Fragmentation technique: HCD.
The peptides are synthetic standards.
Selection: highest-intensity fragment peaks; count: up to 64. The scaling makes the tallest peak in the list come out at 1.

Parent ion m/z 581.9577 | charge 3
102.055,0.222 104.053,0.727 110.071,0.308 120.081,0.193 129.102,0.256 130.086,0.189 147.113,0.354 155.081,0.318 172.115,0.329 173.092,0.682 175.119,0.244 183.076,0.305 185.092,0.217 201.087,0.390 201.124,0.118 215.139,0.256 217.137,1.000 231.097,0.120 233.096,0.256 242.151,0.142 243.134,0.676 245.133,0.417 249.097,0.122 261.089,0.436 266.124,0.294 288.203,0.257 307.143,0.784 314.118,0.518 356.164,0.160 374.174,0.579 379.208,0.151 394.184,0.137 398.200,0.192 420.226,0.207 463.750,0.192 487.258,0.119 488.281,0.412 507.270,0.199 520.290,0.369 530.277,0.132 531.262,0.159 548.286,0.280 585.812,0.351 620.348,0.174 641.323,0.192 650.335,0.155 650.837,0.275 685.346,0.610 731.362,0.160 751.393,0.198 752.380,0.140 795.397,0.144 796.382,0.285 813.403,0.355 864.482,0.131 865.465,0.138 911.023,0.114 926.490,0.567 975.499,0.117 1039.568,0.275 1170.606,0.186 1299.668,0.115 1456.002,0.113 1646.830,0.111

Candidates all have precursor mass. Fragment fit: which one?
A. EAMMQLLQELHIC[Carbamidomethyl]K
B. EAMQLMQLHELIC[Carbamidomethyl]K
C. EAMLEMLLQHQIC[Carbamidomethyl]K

Candidate C, EAMLEMLLQHQIC[Carbamidomethyl]K. Matched b and y ion counts: 4 for A, 4 for B and 15 for C.

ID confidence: very high
Peaks accounted for:
102.055,a1+
104.053,imm. M
110.071,imm. H
129.102,y1-H2O+
130.086,y1-NH3+
147.113,y1+
173.092,a2+
183.076,b2-H2O+
201.087,b2+
215.139,LE-CO internal
217.137,ML-CO internal
233.096,EM-CO internal
242.151,LQ internal
243.134,LE internal
245.133,ML internal
261.089,EM internal
266.124,QH internal
307.143,y2+
314.118,b3-H2O+
356.164,MLE-H2O internal
374.174,MLE internal
379.208,LQH internal
394.184,QHQ internal
420.226,y3+
463.750,y7++
487.258,LEML internal
507.270,LQHQ internal
520.290,y8++
530.277,y4-H2O+
531.262,y4-NH3+
548.286,y4+
585.812,y9++
641.323,y10-H2O++
650.335,y10++
685.346,y5+
796.382,y6-NH3+
813.403,y6+
926.490,y7+
1039.568,y8+
1170.606,y9+
1299.668,y10+